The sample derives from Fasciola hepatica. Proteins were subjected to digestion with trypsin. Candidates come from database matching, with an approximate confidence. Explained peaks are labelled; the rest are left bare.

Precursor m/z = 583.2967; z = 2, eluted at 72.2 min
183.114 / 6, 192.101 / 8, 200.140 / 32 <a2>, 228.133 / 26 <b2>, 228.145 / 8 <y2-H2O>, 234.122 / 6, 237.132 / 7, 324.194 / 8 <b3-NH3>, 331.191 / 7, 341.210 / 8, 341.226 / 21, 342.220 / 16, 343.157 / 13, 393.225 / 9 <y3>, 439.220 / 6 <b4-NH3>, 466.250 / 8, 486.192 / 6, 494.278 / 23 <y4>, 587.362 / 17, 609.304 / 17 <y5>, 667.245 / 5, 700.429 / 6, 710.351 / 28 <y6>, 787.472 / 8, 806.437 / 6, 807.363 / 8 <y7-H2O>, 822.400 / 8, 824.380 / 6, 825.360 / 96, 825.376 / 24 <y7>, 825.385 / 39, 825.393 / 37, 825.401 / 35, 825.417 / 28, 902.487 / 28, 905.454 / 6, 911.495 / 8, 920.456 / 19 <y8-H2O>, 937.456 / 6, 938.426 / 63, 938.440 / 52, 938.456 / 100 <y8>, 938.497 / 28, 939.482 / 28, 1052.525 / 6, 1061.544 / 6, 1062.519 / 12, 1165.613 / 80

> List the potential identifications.
NLIDTDTFAR
Confidence in the match: 99%